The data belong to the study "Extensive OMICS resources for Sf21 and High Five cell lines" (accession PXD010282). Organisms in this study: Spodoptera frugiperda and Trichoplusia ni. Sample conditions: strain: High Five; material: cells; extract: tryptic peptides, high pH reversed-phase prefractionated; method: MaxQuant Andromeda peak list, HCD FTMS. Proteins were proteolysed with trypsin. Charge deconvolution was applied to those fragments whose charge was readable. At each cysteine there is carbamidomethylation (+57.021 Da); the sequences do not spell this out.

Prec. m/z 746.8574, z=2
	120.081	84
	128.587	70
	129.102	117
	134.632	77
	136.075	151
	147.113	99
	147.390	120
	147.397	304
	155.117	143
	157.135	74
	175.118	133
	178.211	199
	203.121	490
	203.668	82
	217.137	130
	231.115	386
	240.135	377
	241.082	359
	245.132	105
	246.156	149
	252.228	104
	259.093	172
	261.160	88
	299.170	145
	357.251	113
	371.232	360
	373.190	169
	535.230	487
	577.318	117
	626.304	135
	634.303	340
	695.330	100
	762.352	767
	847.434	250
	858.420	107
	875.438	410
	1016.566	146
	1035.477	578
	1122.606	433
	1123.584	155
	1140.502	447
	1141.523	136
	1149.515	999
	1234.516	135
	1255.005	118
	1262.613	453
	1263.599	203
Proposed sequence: VMLNCIQVCEAR (0.99)
Theoretical neutral mass: 1491.6996 Da
Mass error: +0.4 ppm
Explained intensity: 49%
Bonds covered: 9 of 11
From protein: Small subunit processome component 20 homolog (LOC113494703, A0A7E5VKX4)
Protein positions: 807-818
Stretches of unproven order: V1-M2, C9-E10
Fragment annotation: 175.12: y1, 246.16: y2, 535.23: y4, 634.30: y5, 762.35: y6, 875.44: y7, 1035.48: y8, 1149.52: y9, 1262.61: y10, 231.12: b2, 858.42: y7-17, 203.12: a2, 217.14: int(ML-28), 245.13: int(ML)